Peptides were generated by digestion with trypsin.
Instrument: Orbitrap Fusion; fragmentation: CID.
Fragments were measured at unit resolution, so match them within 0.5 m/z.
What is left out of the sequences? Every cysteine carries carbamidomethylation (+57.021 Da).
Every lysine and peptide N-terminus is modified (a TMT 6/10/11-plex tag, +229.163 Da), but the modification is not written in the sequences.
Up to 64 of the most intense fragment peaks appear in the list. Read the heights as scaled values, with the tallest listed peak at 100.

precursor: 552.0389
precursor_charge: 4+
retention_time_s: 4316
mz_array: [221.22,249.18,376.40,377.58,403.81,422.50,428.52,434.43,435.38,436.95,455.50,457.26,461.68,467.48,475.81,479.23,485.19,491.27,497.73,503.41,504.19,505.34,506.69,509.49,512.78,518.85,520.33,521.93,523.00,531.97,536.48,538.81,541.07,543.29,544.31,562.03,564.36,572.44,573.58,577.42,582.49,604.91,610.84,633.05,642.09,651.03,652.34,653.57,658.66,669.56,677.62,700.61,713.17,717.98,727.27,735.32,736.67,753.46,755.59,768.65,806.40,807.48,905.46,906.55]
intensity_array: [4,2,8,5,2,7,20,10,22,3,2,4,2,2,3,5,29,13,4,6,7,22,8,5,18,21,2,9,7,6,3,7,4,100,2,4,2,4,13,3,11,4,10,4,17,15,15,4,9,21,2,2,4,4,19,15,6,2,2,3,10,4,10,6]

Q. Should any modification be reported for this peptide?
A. None.

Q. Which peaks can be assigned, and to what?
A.
376.40 y1
434.43 y9+++
457.26 b2
491.27 y11+++
505.34 y2
518.85 b12+++
521.93 b7++
531.97 y7++
572.44 b8++
582.49 y8++
610.84 b14+++ or y14-H2O+++
651.03 y9++
652.34 y3
658.66 b10++
735.32 b4
753.46 y4
806.40 b5
807.48 b5 isotope
905.46 b6
906.55 b6 isotope

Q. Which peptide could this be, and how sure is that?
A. QVYDAVHTGDHTFEK
Confidence in the match: 0.99

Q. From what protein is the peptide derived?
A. BOS complex subunit NCLN (PAPYR_1996, A0ABQ8UQJ0), residues 122 to 136.

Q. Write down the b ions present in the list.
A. b2, b4, b5, b6, b7, b8, b10 and b12.

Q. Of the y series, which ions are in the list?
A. y1, y2, y3, y4, y7, y8, y9 and y11.

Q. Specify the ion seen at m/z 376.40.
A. The identity of the m/z 376.40 peak is y1: the last residue (K), charge 1+.